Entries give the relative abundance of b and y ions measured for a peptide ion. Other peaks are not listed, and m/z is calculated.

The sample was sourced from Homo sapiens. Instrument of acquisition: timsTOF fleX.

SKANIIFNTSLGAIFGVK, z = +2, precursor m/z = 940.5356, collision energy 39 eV
401.214 65 <b(4)>
450.271 33 <y(4)>
514.298 96 <b(5)>
563.355 65 <y(5)>
627.382 38 <b(6)>
691.414 39 <y(7)>
774.451 20 <b(7)>
804.498 57 <y(8)>
888.494 29 <b(8)>
891.530 100 <y(9)>
1106.620 65 <y(11)>
1253.689 10 <y(12)>
1366.773 57 <y(13)>

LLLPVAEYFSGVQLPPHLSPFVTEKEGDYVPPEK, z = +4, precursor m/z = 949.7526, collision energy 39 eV
340.259 52 <b(3)>
373.208 99 <y(3)>
470.261 21 <y(4)>
536.381 29 <b(5)>
569.329 18 <y(5)>
607.418 14 <b(6)>
736.460 45 <b(7)>
904.441 60 <y(8)>
1085.047 71 <y(19)++>
1133.573 64 <y(20)++>
1289.714 66 <b(12)>
1417.773 100 <b(13)>

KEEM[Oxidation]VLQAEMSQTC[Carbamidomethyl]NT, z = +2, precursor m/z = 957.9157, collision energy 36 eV
394.139 62 <y(3)>
495.187 64 <y(4)>
534.223 30 <b(4)>
623.245 26 <y(5)>
633.291 71 <b(5)>
710.277 100 <y(6)>
746.375 31 <b(6)>
841.318 44 <y(7)>
874.434 45 <b(7)>
945.471 42 <b(8)>
1041.398 71 <y(9)>
1074.514 74 <b(9)>
1205.554 35 <b(10)>

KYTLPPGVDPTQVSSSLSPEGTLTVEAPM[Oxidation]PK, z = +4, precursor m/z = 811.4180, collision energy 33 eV
444.728 27 <y(8)++>
488.254 59 <y(4)>
501.270 43 <y(9)++>
506.297 69 <b(4)>
559.291 27 <y(5)>
585.314 34 <b(11)++>
603.350 54 <b(5)>
649.343 70 <b(12)++>
688.333 27 <y(6)>
693.353 53 <y(13)++>
698.877 60 <b(13)++>
742.393 100 <b(14)++>
787.402 44 <y(7)>
856.493 62 <b(8)>
888.450 64 <y(8)>
929.483 41 <b(18)++>
971.520 53 <b(9)>
1001.534 57 <y(9)>
1042.531 34 <b(20)++>
1102.581 29 <y(10)>
1121.566 44 <b(22)++>
1159.603 35 <y(11)>
1169.620 43 <b(11)>
1178.108 49 <b(23)++>
1385.698 19 <y(13)>

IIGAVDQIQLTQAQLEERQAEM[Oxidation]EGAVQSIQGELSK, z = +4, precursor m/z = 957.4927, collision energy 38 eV
355.234 75 <b(4)>
454.302 36 <b(5)>
476.271 86 <y(4)>
495.267 58 <y(9)++>
533.293 16 <y(5)>
569.329 15 <b(6)>
580.320 49 <y(11)++>
661.352 42 <y(6)>
673.352 65 <y(13)++>
697.388 19 <b(7)>
774.436 61 <y(7)>
810.472 50 <b(8)>
861.468 100 <y(8)>
938.531 46 <b(9)>
989.526 38 <y(9)>
1051.615 27 <b(10)>
1068.076 8 <b(19)++>
1088.595 43 <y(10)>
1103.595 46 <b(20)++>
1118.031 48 <y(20)++>
1152.662 20 <b(11)>
1159.632 8 <y(11)>
1168.116 34 <b(21)++>
1174.574 78 <y(21)++>
1216.653 37 <y(12)>
1238.603 20 <y(22)++>
1274.121 39 <y(23)++>
1338.151 48 <y(24)++>
1345.696 54 <y(13)>
1370.185 31 <b(25)++>
1419.719 62 <b(26)++>
1483.748 27 <b(27)++>

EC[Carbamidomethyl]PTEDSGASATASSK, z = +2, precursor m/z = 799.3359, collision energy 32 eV
488.181 43 <b(4)>
493.262 51 <y(5)>
617.224 82 <b(5)>
651.331 44 <y(7)>
722.368 100 <y(8)>
779.389 49 <y(9)>
819.283 10 <b(7)>
866.421 32 <y(10)>
981.448 87 <y(11)>
1110.491 29 <y(12)>
1308.591 23 <y(14)>

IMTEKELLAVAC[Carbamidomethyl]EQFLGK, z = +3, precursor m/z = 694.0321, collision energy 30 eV
317.218 41 <y(3)>
476.731 78 <y(8)++>
515.286 67 <b(9)++>
526.266 51 <y(9)++>
592.345 36 <y(5)>
600.339 68 <b(11)++>
721.388 30 <y(6)>
732.360 74 <b(6)>
744.875 50 <b(13)++>
808.905 67 <b(14)++>
845.444 23 <b(7)>
881.419 9 <y(7)>
918.482 47 <y(16)++>
952.456 100 <y(8)>
984.002 69 <y(17)++>
1029.565 32 <b(9)>
1051.524 12 <y(9)>
1122.561 45 <y(10)>
1128.633 9 <b(10)>
1199.670 37 <b(11)>

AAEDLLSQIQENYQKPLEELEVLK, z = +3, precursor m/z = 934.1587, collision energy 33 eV
387.151 86 <b(4)>
500.235 65 <b(5)>
613.319 85 <b(6)>
700.351 60 <b(7)>
828.410 100 <b(8)>
987.033 97 <y(16)++>
1069.614 89 <y(9)>
1151.120 78 <y(19)++>
1207.662 82 <y(20)++>

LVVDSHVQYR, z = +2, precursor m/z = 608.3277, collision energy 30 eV
466.241 96 <y(3)>
565.309 49 <y(4)>
702.368 22 <y(5)>
789.400 20 <y(6)>
1102.564 100 <y(9)>